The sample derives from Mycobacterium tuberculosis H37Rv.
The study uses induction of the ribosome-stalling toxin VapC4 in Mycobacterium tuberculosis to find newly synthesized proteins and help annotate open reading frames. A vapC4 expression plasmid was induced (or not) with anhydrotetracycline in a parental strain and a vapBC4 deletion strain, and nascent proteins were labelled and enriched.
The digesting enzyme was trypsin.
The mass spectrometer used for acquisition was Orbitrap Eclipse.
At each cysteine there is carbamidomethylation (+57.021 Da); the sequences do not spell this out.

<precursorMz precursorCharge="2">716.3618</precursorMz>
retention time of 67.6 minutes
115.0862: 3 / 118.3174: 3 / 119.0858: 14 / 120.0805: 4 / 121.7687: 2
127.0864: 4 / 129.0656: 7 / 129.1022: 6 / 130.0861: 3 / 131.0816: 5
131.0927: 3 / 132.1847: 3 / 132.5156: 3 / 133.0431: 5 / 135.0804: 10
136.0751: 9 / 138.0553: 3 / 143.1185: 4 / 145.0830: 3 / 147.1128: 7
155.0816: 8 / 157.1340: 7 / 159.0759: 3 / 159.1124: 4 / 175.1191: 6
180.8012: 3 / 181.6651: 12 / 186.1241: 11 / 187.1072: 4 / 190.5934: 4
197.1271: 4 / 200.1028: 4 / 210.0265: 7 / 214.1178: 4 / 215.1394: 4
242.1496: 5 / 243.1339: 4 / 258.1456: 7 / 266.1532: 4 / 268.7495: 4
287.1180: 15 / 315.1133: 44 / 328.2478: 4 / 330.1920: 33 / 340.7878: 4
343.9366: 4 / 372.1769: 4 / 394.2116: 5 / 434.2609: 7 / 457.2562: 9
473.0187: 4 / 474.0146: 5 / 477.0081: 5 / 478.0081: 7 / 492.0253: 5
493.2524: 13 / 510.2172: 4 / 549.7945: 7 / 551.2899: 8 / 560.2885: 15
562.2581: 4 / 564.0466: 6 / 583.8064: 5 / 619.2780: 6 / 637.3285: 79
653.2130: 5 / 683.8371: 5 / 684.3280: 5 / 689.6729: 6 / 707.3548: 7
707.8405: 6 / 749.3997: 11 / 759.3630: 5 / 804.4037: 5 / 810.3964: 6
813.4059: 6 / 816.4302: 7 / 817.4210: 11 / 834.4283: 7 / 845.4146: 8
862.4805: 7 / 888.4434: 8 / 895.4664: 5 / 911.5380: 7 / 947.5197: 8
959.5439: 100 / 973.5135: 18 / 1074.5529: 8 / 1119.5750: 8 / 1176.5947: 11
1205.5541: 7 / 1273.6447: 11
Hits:
#1 SAPGCPLTDVTSVK [0.99]
PTMs: only the fixed ones
Molecular formula: C60H102N16O22S
Explained intensity: 43%
Bonds covered: 8 of 13
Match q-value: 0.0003
Protein: Prephenate dehydrogenase (tyrA, O69721)
Protein positions: 90-103
Residues whose order the peaks leave open: S1-A2, T8-V10, T11-V13
Peak assignments:
| m/z | ion |
|---|---|
| 959.5439 | y9 |
| 637.3285 | y12 2+ |
| 315.1133 | internal-PGC |
| 560.2885 | y10 2+ |
| 1176.5947 | y11 |
| 1273.6447 | y12 |
| 749.3997 | y7 |
| 1119.5750 | y10 |
| 551.2899 | y10-H2O 2+ |
| 707.3548 | parent-H2O 2+ |
| 434.2609 | y4 |
| 147.1128 | y1 |
| 862.4805 | y8 |
| 129.1022 | y1-H2O |
| 707.8405 | parent-NH3 2+ |
| 131.0816 | a2 |
| 133.0431 | imm. C(cam) |
| 159.0759 | b2 |
| 130.0861 | y1-NH3 |